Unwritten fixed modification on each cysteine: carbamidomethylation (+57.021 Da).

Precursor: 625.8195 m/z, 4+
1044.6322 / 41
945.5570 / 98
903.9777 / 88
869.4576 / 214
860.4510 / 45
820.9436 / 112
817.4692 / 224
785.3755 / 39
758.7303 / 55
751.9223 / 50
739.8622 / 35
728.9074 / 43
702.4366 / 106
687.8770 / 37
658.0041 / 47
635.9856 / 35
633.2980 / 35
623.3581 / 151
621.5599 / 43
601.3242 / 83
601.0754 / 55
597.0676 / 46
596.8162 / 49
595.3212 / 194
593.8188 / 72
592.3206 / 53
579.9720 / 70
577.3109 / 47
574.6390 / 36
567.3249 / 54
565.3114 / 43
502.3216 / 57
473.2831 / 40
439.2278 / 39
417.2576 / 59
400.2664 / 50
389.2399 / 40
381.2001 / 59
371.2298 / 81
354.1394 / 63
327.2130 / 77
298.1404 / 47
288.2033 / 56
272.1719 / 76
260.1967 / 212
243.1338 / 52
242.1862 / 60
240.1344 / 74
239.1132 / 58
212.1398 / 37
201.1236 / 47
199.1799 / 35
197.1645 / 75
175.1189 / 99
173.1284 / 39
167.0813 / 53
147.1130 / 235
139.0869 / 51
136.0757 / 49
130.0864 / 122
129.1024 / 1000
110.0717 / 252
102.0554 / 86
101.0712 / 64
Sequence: unknown
Neutral mass: 2499.249 Da

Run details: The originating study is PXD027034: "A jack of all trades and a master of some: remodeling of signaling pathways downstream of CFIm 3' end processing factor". The sample was obtained from Homo sapiens. Experimental condition: material: cultured cells (cell line). Acquisition instrument: Q Exactive HF.